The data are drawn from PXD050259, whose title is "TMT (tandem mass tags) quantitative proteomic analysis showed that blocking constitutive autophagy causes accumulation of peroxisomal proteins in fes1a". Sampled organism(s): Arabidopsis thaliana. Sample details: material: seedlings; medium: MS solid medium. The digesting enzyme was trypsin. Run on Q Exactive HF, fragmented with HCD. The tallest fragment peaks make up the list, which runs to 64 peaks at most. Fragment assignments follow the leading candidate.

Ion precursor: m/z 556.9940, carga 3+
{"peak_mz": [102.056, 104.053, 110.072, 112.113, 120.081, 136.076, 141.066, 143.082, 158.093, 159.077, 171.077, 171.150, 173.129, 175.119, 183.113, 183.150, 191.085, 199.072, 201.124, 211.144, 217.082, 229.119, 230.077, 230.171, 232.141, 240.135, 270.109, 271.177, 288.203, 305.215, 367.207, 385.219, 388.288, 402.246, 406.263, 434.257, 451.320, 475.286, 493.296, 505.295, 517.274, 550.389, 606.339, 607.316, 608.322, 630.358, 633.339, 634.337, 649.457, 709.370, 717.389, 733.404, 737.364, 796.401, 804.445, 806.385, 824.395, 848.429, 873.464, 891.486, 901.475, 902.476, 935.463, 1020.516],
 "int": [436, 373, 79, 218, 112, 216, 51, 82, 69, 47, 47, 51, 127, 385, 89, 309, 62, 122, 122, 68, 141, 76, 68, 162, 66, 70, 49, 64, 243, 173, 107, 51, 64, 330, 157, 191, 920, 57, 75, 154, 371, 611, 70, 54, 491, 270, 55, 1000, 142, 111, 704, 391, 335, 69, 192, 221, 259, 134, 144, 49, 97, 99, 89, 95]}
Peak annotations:
451.320,y1
550.389,y2
649.457,y3
434.257,b1
505.295,b2
634.337,b3
733.404,b4
804.445,b5
1020.516,b7
873.464,b6-H2O
406.263,a1
606.339,a3
102.056,E immonium
305.215,whole tag
Potential peptides: {"[TMTpro]-EAEVASQ[Deamidated]VVK[TMTpro]": "firm, 98%"}
Chemical formula: C61[13C]14H127N13[15N]4O24
Error: +0.6 ppm
Share of listed intensity explained: 38%
Backbone bonds with an ion: 8 of 9
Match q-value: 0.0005